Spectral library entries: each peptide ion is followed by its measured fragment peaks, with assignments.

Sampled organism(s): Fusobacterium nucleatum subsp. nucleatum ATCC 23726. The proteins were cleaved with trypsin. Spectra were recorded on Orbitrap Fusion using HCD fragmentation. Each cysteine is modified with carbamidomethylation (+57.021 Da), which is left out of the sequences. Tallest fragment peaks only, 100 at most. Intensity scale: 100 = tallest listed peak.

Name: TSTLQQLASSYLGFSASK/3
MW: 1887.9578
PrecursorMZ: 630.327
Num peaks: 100
157.13 8
159.08 5
161.09 9 a2
173.45 15
175.09 9
175.12 23
183.15 5
185.06 6
185.13 10
187.14 5
189.09 7 b2
197.13 7
199.18 7
201.12 8
205.10 7
207.11 9
215.14 5
216.13 5 y2-H2O
217.10 27
217.14 9
223.11 8
227.18 6
228.10 5
230.08 7
231.06 5
233.17 6
234.15 25 y2
235.11 100
240.10 6
242.15 13
249.16 5
257.12 11
260.20 10
261.16 6
262.12 6
263.10 41
272.12 17 b3-H2O
274.12 12 internal-GFS-H2O
292.13 9 internal-GFS
304.13 5
305.16 15
305.18 13 y3
320.12 38
322.19 19
330.17 5
332.12 5
333.19 9
343.20 5 internal-TLQ
345.10 8
345.16 7
353.18 8
363.17 5 internal-GFSA
364.15 9
370.21 8 internal-LQQ
371.23 7
377.15 5
378.13 12
385.21 9 b4-H2O
389.24 5
391.16 9
392.21 30 y4
429.14 6
435.27 21
447.15 11
464.18 6
475.15 11
477.24 7
492.17 13
506.31 68
513.27 6 b5-H2O
531.28 9 b5
536.31 6
539.28 11 y5
561.27 5
576.21 5
594.22 9
596.30 80 y6
619.39 69
623.34 17
639.24 5
641.33 9 b6-H2O
659.34 22 b6
662.32 14
709.39 37 y7
736.42 16
754.41 6 b7-H2O
766.46 30
772.42 10 b7
775.40 13
867.47 13
872.45 16 y8
880.50 30
938.50 5
959.49 10 y9
978.51 5
995.53 44
1046.51 16 y10
1093.54 9
1110.56 34
1117.55 12 y11
Est. probability: 0.99

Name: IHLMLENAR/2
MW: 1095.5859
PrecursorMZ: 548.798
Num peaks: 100
110.07 37 immonium H
120.08 60
129.07 4
129.10 26
130.09 8
136.08 41
138.07 5
138.09 4
143.12 6
147.11 12
155.12 9
158.09 5 y1-NH3
166.06 46
173.45 10
173.46 4
175.12 15 y1
177.10 4
178.13 11
182.13 42
183.11 45
186.12 3
187.07 3
200.14 50
201.12 22
207.11 11
209.09 3
210.12 21
211.11 4
217.14 5
223.16 37 a2
226.12 7
228.13 12
229.09 5
229.13 3 y2-NH3
231.11 6
233.17 16
234.12 32
235.11 9
244.09 4
244.13 10
251.15 84 b2
258.11 3
261.16 28
277.64 3
278.11 8
288.20 5
296.13 4
313.15 4
323.14 9
332.20 10
340.16 5
341.15 11
343.17 7 y3-NH3
346.22 3 b3-H2O
349.15 5
357.19 13
358.17 20
360.20 13 y3
364.18 6
364.24 19 b3
375.20 28
393.14 3
394.21 3
417.22 5 b7-H2O^2
442.28 5
464.18 3
470.28 11
472.21 3 y4-NH3
476.26 3
483.25 3 y8-H2O^2
486.20 6
489.24 8 y4
492.26 20 y8^2
495.28 3 b4
504.21 4
521.24 5
538.26 24
539.79 3
541.31 13
554.28 6
559.25 3
575.25 4
592.27 5
602.33 19 y5
609.30 35
613.31 5
702.32 3
704.38 3
705.36 3
716.34 3 y6-NH3
722.38 15
733.37 71 y6
781.41 7
818.43 3
829.43 4 y7-NH3
846.45 100 y7
852.43 4
869.45 17
882.46 9
983.51 3 y8
Est. probability: 0.90

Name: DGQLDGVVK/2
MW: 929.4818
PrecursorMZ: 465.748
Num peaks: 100
101.07 20 immonium Q
113.07 4
120.08 16
127.05 15
129.07 8
129.10 100 y1-H2O
130.09 41 y1-NH3
136.08 68
143.12 5
145.06 33 a2
147.11 71 y1
155.12 8
157.13 74
159.11 13
169.06 6
171.11 10
172.07 33
173.06 34 b2
173.13 5
175.12 4
183.11 26
185.13 34
185.17 8
186.09 12
186.12 5
187.11 5
190.08 29
197.13 12
197.17 4
199.11 7
200.14 10
201.12 8
204.13 13
207.11 9
209.09 4
211.11 8
215.14 9
225.16 4
226.12 20
227.10 8
228.17 7 y2-H2O
229.12 5
235.11 9
235.14 20
238.08 6
240.13 9
244.13 15
246.18 50 y2
255.11 7
257.20 5
258.15 20
272.12 25 internal-DGV
273.12 5 a3
275.21 26
276.16 10
283.10 19 b3-H2O
286.14 39 internal-LDG
292.13 17
297.16 5
301.12 24 b3
310.14 9
315.17 5
317.22 9
322.69 12
326.14 5
328.15 14
337.15 13
339.20 9
355.16 7
357.21 23
359.27 5
370.72 14 y7-H2O^2
375.22 5
383.16 21
385.21 23 internal-LDGV
390.24 9
391.20 6
402.27 5 y4
411.19 5
416.29 39
418.27 13
429.20 4
461.27 19
468.25 10
476.29 6
495.26 8
496.24 6
517.30 7 y5
531.32 48
547.32 9
574.36 9
630.38 41 y6
644.36 18
645.39 11
648.37 8
666.35 10
741.42 16 y7-NH3
745.41 9
798.44 7 y8-NH3
815.46 10 y8
Est. probability: 0.99